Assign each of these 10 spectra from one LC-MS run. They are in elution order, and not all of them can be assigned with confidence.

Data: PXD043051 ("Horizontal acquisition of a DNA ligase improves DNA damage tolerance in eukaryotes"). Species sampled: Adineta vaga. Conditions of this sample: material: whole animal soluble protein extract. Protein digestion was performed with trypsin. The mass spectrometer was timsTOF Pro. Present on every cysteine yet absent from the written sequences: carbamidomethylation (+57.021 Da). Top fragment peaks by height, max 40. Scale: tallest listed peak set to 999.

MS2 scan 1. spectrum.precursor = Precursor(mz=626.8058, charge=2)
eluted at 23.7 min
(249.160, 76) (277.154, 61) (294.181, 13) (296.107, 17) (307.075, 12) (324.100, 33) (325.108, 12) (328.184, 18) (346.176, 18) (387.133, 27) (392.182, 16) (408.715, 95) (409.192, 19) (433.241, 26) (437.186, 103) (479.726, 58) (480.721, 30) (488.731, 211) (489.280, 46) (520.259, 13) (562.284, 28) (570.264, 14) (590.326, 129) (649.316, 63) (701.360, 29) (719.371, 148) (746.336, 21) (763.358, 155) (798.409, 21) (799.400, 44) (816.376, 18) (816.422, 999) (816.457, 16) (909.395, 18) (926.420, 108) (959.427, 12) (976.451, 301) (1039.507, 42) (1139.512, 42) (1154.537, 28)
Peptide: IYCPETSQVR (very strong)
Fragment matches: 489.280 is y4+, 590.326 is y5+, 719.371 is y6+, 816.422 is y7+, 408.715 is y7++, 976.451 is y8+, 488.731 is y8++, 1139.512 is y9+, 570.264 is y9++, 277.154 is b2+, 437.186 is b3+, 701.360 is y6-H2O+, 798.409 is y7-H2O+, 799.400 is y7-NH3+, 959.427 is y8-NH3+, 479.726 is y8-H2O++, 249.160 is a2+, 409.192 is a3+, 296.107 is YC-CO internal, 324.100 is YC internal, 387.133 is CPE internal

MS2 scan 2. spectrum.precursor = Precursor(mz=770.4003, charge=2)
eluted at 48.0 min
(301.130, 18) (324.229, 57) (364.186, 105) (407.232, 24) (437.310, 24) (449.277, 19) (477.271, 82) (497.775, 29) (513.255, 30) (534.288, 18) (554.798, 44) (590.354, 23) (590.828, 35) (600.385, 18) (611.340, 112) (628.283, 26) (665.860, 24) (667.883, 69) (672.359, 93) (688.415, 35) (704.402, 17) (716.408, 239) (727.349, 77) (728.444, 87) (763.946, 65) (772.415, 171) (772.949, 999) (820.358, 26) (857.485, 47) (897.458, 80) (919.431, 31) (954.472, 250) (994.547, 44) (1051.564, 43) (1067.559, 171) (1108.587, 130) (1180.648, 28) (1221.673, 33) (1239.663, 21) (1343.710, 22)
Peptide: HYIENYVLTYPK (strong)
Fragment matches: 407.232 is y3+, 1239.663 is y10+, 301.130 is b2+, 820.358 is b6+, 919.431 is b7+

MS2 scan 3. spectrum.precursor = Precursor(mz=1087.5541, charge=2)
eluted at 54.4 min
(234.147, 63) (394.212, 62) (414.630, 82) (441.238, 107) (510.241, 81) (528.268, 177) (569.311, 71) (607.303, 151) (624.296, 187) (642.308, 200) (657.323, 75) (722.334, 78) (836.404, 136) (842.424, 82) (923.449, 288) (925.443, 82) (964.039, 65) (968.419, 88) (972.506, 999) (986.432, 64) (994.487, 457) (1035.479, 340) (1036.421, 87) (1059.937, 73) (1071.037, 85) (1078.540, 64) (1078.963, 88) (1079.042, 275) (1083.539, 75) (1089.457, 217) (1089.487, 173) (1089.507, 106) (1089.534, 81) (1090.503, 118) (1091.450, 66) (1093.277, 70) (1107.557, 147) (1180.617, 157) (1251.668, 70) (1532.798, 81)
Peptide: TEPISNPTNLLASTQTSNASK (very strong)
Fragment matches: 234.147 is y2+, 607.303 is y6+, 836.404 is y8+, 923.449 is y9+, 994.487 is y10+, 1107.557 is y11+, 1532.798 is y15+, 972.506 is y19++, 441.238 is b4+, 528.268 is b5+, 642.308 is b6+, 1180.617 is b11+, 1251.668 is b12+, 1089.534 is y11-H2O+, 624.296 is b6-H2O+, 722.334 is b7-NH3+, 1078.540 is prec-H2O++, 1079.042 is prec-NH3++

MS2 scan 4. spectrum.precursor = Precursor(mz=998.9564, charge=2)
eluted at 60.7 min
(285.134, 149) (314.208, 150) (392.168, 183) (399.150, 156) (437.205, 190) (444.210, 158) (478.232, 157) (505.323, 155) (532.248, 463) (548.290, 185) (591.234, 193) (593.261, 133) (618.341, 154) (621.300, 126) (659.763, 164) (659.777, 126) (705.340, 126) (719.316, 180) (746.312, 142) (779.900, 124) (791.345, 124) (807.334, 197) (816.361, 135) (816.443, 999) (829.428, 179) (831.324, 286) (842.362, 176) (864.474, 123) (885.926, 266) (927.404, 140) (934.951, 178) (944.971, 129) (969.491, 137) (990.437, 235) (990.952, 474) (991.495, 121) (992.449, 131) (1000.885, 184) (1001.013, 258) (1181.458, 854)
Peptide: LSIAFFHPYCNDGGGGER (weak)
Fragment matches: 532.248 is y6+, 1181.458 is y11+, 591.234 is y11++, 659.763 is y12++, 842.362 is y15++, 314.208 is b3+, 816.443 is b7+, 990.437 is prec-NH3++

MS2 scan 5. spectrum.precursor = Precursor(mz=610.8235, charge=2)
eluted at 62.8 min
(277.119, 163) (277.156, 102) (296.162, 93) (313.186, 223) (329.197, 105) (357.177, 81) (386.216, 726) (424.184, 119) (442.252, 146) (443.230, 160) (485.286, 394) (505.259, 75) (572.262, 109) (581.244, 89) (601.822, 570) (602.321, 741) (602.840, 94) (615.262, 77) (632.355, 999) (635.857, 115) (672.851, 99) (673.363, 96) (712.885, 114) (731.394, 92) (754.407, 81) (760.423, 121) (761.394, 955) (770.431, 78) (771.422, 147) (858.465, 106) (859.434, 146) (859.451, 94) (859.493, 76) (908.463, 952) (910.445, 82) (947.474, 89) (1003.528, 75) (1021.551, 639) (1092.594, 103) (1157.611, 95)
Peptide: QALFEFVGPGR (very strong)
Fragment matches: 329.197 is y3+, 386.216 is y4+, 485.286 is y5+, 632.355 is y6+, 761.394 is y7+, 908.463 is y8+, 1021.551 is y9+, 1092.594 is y10+, 313.186 is b3+, 1003.528 is y9-H2O+, 296.162 is b3-NH3+, 442.252 is b4-H2O+, 443.230 is b4-NH3+, 572.262 is b5-NH3+, 601.822 is prec-H2O++, 602.321 is prec-NH3++, 277.119 is FE internal

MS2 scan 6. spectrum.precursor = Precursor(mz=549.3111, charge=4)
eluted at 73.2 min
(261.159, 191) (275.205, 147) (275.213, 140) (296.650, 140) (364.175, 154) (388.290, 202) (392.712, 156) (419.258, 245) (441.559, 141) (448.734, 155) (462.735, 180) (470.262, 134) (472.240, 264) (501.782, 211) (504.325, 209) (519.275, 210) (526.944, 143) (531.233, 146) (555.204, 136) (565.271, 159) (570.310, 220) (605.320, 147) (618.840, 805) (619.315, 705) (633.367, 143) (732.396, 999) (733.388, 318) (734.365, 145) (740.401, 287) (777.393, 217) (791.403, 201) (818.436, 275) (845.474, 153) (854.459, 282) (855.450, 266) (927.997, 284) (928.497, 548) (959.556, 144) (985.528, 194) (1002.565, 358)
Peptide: LIIFIDKDPHAIWEDLKK (very strong)
Fragment matches: 275.205 is y2+, 388.290 is y3+, 818.436 is y6+, 1002.565 is y8+, 501.782 is y8++, 570.310 is y9++, 618.840 is y10++, 740.401 is y12++, 854.459 is y14++, 927.997 is y15++, 985.528 is y8-NH3+, 472.240 is IDKD internal, 605.320 is PHAIW internal, 734.365 is PHAIWE internal, 928.497 is y15++ iso1

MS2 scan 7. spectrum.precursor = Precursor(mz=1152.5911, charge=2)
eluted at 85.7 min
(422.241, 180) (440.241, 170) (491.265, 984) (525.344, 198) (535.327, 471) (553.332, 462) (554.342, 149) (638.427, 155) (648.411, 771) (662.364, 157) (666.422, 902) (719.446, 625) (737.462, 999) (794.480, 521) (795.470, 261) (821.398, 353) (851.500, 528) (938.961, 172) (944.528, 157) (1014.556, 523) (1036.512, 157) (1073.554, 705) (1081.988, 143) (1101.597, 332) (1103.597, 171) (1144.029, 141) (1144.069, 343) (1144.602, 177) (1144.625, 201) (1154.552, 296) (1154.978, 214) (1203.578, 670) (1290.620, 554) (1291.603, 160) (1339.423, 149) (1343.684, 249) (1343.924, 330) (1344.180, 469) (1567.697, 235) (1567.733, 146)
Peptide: SAPIALLAGGYSPEGVCAVWSAK (strong)
Fragment matches: 491.265 is y4+, 821.398 is y7+, 1203.578 is y11+, 1290.620 is y12+, 1567.733 is y15+, 1073.554 is y21++, 553.332 is b6+, 666.422 is b7+, 737.462 is b8+, 794.480 is b9+, 851.500 is b10+, 1014.556 is b11+, 1101.597 is b12+, 422.241 is b5-H2O+, 535.327 is b6-H2O+, 648.411 is b7-H2O+, 719.446 is b8-H2O+, 525.344 is a6+, 638.427 is a7+, 1144.069 is prec-NH3++

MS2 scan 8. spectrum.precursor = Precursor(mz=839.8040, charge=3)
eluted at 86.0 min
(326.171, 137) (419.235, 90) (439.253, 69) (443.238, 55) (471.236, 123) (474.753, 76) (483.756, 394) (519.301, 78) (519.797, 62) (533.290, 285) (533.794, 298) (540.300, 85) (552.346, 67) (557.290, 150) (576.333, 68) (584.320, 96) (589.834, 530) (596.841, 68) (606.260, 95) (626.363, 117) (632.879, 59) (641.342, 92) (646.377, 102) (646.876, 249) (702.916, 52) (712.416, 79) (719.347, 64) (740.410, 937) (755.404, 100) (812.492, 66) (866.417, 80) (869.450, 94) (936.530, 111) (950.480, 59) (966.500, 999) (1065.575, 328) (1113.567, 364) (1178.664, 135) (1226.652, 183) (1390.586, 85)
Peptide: ILKGQNTDENILIEIFLTNSNK (weak)
Fragment matches: 936.530 is y8+, 1065.575 is y9+, 533.290 is y9++, 1178.664 is y10+, 589.834 is y10++, 646.377 is y11++, 702.916 is y12++, 1113.567 is b10+, 557.290 is b10++, 1226.652 is b11+, 533.794 is y9++ iso1

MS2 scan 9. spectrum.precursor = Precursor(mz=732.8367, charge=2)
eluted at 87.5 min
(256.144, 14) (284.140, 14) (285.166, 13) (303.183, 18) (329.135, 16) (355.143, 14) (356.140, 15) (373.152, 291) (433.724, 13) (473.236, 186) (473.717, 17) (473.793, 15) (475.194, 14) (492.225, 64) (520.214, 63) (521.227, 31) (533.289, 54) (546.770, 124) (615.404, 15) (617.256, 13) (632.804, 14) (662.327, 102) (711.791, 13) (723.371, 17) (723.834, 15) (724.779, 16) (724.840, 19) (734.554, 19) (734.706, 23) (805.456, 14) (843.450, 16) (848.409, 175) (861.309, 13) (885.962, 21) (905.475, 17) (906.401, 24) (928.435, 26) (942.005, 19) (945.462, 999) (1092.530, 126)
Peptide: GEWFPWENLMR (very strong)
Fragment matches: 533.289 is y4+, 662.327 is y5+, 848.409 is y6+, 945.462 is y7+, 473.236 is y7++, 1092.530 is y8+, 546.770 is y8++, 373.152 is b3+, 520.214 is b4+, 928.435 is y7-NH3+, 355.143 is b3-H2O+, 492.225 is a4+, 723.834 is prec-H2O++, 256.144 is PW-CO internal, 284.140 is PW internal

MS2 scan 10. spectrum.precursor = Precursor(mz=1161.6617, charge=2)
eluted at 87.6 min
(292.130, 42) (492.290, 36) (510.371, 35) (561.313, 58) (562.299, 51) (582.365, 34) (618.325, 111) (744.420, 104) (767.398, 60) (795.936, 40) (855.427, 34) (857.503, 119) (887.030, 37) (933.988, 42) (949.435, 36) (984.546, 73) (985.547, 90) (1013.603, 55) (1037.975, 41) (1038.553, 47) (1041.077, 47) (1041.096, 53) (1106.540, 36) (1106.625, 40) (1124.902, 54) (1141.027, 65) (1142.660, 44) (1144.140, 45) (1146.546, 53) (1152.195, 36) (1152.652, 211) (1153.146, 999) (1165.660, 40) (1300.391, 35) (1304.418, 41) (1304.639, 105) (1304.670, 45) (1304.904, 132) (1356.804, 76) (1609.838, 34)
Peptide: QLIHSSTSIATNLIVVDEILR (strong)
Fragment matches: 744.420 is y6+, 984.546 is y18++, 1041.077 is y19++, 492.290 is b4+, 767.398 is b7+, 1038.553 is b10+, 561.313 is b5-H2O+, 562.299 is b5-NH3+, 618.325 is b12-H2O++, 1152.652 is prec-H2O++, 1153.146 is prec-NH3++